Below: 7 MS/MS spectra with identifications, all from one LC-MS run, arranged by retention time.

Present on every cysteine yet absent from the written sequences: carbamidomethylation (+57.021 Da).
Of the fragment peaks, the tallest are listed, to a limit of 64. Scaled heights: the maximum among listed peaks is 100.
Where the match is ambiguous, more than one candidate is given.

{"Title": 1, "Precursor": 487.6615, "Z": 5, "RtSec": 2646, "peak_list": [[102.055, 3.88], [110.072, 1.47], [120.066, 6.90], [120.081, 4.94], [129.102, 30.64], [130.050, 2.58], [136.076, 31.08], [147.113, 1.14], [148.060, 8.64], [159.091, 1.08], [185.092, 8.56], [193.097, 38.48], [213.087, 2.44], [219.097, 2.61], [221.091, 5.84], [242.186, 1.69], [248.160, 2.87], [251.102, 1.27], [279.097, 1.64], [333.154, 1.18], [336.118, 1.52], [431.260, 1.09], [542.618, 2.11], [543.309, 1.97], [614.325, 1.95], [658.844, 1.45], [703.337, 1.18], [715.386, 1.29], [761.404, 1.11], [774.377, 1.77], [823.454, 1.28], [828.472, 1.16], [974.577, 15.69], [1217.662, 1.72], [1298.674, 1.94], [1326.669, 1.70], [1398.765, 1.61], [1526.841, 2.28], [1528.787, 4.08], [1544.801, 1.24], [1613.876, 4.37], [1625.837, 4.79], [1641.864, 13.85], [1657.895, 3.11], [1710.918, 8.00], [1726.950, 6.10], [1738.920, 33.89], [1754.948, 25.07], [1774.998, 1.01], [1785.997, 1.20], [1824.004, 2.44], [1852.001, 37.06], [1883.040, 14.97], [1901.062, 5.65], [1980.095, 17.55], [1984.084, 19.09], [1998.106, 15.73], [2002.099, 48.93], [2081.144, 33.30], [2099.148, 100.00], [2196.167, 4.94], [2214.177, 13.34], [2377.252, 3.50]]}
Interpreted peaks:
* 120.066 = y(1)
* 248.160 = y(2)
* 823.454 = y(13)²⁺
* 2002.099 = y(16)
* 2099.148 = y(17)
* 2214.177 = y(18)
* 2377.252 = y(19)
* 221.091 = b(2)
* 336.118 = b(3)
* 102.055 = y(1)-H2O
* 1984.084 = y(16)-H2O
* 2081.144 = y(17)-H2O
* 2196.167 = y(18)-H2O
* 193.097 = a(2)
* 185.092 = internal-DP-CO
* 213.087 = internal-DP
* 242.186 = internal-LK
* 251.102 = internal-YD-CO
* 279.097 = internal-YD
* 136.076 = imm(Y)
* 159.091 = imm(W)
ID: GYDPPMKPYGRRNEIWLLKT [0.90]

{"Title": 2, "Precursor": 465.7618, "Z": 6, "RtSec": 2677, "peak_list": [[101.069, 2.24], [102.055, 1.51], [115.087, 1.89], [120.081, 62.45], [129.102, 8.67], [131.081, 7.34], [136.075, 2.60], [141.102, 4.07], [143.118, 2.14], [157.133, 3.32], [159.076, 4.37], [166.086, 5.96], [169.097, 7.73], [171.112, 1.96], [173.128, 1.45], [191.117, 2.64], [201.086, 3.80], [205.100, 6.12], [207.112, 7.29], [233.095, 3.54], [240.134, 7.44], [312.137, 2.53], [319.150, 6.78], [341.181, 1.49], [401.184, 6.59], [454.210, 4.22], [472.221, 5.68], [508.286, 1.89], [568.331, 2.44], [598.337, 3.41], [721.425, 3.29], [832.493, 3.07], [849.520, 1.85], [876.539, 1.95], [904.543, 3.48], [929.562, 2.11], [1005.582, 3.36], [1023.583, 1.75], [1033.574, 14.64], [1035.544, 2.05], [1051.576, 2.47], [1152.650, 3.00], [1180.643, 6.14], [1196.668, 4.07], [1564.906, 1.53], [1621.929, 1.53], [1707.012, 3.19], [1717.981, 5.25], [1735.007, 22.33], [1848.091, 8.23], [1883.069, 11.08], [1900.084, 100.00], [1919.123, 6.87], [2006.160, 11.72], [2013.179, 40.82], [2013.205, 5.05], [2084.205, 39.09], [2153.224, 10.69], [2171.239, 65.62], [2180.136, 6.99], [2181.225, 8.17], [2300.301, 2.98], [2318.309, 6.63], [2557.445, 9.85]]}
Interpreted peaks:
* 166.086 = y(1)
* 721.425 = y(6)
* 849.520 = y(7)
* 1900.084 = y(15)
* 2013.179 = y(16)
* 2084.205 = y(17)
* 2171.239 = y(18)
* 2318.309 = y(19)
* 2557.445 = y(22)
* 233.095 = b(2)
* 401.184 = b(4)
* 472.221 = b(5)
* 832.493 = y(7)-NH3
* 1883.069 = y(15)-NH3
* 2153.224 = y(18)-H2O
* 2300.301 = y(19)-H2O
* 312.137 = b(3)-H2O
* 454.210 = b(5)-H2O
* 205.100 = a(2)
* 131.081 = internal-SA-CO
* 141.102 = internal-PA-CO
* 143.118 = internal-GL-CO
* 159.076 = internal-SA
* 169.097 = internal-PA
* 171.112 = internal-GL
* 240.134 = internal-PAA
* 341.181 = internal-TPAA
* 568.331 = internal-PRWK
* 101.069 = imm(Q)
* 102.055 = imm(E)
* 120.081 = imm(F)
ID: MTPAAFSALPRWKQQNLKKEKGLF [0.90]

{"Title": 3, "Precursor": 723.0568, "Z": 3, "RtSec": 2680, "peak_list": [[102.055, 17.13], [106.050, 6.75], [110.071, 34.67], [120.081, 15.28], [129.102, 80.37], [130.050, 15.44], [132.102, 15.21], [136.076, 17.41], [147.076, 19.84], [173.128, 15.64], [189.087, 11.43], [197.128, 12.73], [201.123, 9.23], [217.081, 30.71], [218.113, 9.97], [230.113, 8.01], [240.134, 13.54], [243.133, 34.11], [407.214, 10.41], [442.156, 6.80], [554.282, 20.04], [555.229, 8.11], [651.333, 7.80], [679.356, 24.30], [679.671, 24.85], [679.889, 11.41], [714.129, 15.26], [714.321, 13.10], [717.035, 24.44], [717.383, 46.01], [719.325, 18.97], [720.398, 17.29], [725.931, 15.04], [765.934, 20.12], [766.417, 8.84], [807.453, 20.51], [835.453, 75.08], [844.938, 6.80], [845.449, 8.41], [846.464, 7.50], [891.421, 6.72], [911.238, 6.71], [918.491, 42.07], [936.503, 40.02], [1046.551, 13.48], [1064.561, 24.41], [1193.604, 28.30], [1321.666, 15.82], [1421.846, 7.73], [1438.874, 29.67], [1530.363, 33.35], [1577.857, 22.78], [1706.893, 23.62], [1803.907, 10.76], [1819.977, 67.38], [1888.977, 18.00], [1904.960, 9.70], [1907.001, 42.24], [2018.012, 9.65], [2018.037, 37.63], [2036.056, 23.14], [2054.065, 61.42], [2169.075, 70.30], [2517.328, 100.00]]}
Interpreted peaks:
* 132.102 = y(1)
* 407.214 = b(3)
* 554.282 = b(4)
* 651.333 = b(5)
* 835.453 = b(7)
* 936.503 = b(8)
* 1064.561 = b(9)
* 1193.604 = b(10)
* 1321.666 = b(11)
* 1577.857 = b(13)
* 1706.893 = b(14)
* 1819.977 = b(15)
* 1907.001 = b(16)
* 2036.056 = b(17)
* 243.133 = y(2)-H2O
* 918.491 = b(8)-H2O
* 1046.551 = b(9)-H2O
* 844.938 = b(14)-H2O²⁺
* 2018.037 = b(17)-H2O
* 717.383 = precursor-NH3³⁺
* 173.128 = internal-LS-CO
* 189.087 = internal-SE-CO
* 201.123 = internal-LS
* 217.081 = internal-SE
* 230.113 = internal-TQ
* 102.055 = imm(E)
* 110.071 = imm(H)
* 120.081 = imm(F)
ID: [Acetyl]-AHRFPALTQEQKKELSEI [0.99]

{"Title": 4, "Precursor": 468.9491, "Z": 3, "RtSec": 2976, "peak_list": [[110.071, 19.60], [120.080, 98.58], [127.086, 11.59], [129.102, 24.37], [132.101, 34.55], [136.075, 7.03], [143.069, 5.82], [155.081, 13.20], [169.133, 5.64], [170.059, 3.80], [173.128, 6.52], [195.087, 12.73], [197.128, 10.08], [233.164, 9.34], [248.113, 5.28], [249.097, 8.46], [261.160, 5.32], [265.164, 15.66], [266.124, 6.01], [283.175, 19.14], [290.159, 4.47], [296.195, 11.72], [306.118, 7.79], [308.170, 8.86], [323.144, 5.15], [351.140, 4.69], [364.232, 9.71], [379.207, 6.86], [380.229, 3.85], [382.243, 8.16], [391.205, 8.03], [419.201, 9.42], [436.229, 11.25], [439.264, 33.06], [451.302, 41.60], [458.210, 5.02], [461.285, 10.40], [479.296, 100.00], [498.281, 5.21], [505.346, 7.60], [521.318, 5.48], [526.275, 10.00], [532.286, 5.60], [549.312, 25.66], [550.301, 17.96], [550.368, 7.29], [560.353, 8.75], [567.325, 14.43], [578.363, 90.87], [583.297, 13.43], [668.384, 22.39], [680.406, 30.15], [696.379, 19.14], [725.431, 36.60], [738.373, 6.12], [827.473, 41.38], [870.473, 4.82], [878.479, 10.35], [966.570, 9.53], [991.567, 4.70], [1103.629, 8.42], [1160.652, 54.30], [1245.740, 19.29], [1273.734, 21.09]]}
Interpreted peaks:
* 132.101 = y(1)
* 439.264 = y(4)
* 567.325 = y(5)
* 680.406 = y(6)
* 827.473 = y(7)
* 155.081 = b(2)
* 283.175 = b(3)
* 380.229 = b(4)
* 479.296 = b(5)
* 578.363 = b(6)
* 725.431 = b(7)
* 966.570 = b(9)
* 1103.629 = b(10)
* 1160.652 = b(11)
* 1273.734 = b(12)
* 550.301 = y(5)-NH3
* 265.164 = b(3)-H2O
* 461.285 = b(5)-H2O
* 560.353 = b(6)-H2O
* 127.086 = a(2)
* 451.302 = a(5)
* 550.368 = a(6)
* 1245.740 = a(12)
* 169.133 = internal-PV-CO
* 195.087 = internal-HG
* 197.128 = internal-PV
* 233.164 = internal-FL-CO
* 261.160 = internal-FL
* 266.124 = internal-QH
* 296.195 = internal-PVV
* 308.170 = internal-HGL
* 323.144 = internal-QHG
* 379.207 = internal-LQH
* 436.229 = internal-LQHG
* 526.275 = internal-FLQH
* 110.071 = imm(H)
* 120.080 = imm(F)
ID: GPKPVVFLQHGLL [0.99]

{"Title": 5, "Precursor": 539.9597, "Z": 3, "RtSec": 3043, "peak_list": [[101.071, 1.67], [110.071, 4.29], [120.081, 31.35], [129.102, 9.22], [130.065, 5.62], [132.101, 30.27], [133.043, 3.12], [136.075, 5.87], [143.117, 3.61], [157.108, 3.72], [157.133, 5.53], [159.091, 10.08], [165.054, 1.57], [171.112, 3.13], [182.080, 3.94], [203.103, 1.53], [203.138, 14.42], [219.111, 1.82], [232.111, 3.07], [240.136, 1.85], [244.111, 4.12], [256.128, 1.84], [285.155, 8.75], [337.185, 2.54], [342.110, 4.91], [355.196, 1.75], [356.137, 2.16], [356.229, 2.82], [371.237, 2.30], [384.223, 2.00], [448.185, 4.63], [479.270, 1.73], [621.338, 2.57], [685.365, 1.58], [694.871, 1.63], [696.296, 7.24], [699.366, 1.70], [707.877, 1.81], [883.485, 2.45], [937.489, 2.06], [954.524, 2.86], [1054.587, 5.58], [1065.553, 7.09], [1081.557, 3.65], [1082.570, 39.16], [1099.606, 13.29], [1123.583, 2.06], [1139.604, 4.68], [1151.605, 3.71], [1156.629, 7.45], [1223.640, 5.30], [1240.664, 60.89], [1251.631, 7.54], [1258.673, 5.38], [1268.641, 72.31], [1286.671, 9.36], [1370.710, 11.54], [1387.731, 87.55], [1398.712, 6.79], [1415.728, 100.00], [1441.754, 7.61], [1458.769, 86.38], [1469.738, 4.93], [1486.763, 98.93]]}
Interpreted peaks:
* 132.101 = y(1)
* 203.138 = y(2)
* 1139.604 = y(9)
* 479.270 = b(4)
* 240.136 = b(4)²⁺
* 883.485 = b(7)
* 954.524 = b(8)
* 1415.728 = b(11)
* 1486.763 = b(12)
* 937.489 = b(8)-NH3
* 1065.553 = b(9)-NH3
* 1251.631 = b(10)-NH3
* 1398.712 = b(11)-NH3
* 699.366 = b(11)-H2O²⁺
* 1469.738 = b(12)-NH3
* 1387.731 = a(11)
* 1458.769 = a(12)
* 219.111 = internal-FA
* 101.071 = imm(Q)
* 120.081 = imm(F)
* 159.091 = imm(W)
ID: RPPQFTRAQWFAI [0.99]

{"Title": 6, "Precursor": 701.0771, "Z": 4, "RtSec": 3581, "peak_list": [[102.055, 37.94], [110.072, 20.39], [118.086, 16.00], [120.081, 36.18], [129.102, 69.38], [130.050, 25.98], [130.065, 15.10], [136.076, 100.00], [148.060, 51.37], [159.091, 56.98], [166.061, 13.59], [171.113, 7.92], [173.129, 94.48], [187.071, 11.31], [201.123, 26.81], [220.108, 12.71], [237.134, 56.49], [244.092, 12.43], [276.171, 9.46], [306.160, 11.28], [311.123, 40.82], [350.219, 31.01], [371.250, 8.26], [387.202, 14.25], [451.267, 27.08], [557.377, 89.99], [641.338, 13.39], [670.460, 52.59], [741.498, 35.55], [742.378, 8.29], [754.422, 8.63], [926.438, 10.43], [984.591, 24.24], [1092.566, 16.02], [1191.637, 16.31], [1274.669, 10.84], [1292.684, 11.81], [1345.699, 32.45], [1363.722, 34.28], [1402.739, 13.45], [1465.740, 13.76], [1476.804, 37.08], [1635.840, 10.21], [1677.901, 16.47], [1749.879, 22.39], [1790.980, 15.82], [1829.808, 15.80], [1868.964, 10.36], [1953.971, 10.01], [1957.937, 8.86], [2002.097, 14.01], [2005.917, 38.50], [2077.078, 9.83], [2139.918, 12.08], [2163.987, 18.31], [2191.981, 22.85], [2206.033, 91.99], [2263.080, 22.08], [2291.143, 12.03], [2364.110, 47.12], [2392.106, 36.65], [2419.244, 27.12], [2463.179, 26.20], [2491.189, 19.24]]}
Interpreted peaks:
* 148.060 = y(1)
* 311.123 = y(2)
* 2139.918 = y(17)
* 201.123 = b(2)
* 387.202 = b(3)
* 1635.840 = b(13)
* 2206.033 = b(18)
* 2392.106 = b(19)
* 2491.189 = b(20)
* 130.050 = y(1)-H2O
* 173.129 = a(2)
* 2364.110 = a(19)
* 2463.179 = a(20)
* 102.055 = imm(E)
* 110.072 = imm(H)
* 120.081 = imm(F)
* 136.076 = imm(Y)
* 159.091 = imm(W)
ID: SLWFKPEELVDYKSCAHDWVYE [0.90]

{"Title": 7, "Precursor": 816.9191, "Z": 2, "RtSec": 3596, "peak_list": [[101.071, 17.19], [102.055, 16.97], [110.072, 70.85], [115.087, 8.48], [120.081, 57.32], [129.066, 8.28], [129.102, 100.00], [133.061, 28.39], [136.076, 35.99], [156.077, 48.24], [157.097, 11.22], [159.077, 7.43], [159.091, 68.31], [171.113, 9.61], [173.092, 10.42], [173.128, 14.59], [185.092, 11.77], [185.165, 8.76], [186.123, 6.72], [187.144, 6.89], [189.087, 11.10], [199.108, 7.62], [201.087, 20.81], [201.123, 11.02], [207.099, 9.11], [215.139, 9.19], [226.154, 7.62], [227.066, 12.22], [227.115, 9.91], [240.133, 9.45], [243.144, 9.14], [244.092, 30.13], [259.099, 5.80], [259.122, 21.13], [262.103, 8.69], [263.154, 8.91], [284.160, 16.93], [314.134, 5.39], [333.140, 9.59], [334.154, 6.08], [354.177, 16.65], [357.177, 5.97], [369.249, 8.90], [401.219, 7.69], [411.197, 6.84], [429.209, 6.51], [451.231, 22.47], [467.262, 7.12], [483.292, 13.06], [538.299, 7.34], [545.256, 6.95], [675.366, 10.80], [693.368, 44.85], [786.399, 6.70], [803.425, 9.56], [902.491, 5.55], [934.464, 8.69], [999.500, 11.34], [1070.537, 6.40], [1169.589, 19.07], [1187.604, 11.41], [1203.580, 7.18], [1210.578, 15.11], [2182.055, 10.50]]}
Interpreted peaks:
* 133.061 = y(1)
* 262.103 = y(2)
* 333.140 = y(3)
* 675.366 = y(6)
* 803.425 = y(7)
* 902.491 = y(8)
* 189.087 = b(2)
* 545.256 = b(5)
* 1187.604 = b(10)
* 244.092 = y(2)-H2O
* 786.399 = y(7)-NH3
* 284.160 = b(3)-H2O
* 1169.589 = b(10)-H2O
* 357.177 = internal-IQD
* 101.071 = imm(Q)
* 102.055 = imm(E)
* 159.091 = imm(W)
ID: TSIQDWVQKTIAEN [0.99]

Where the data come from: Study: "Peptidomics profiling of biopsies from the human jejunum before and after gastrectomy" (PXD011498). The sample was prepared from Homo sapiens. No protease digestion was performed before the peptides were measured. The spectra were recorded on Q Exactive.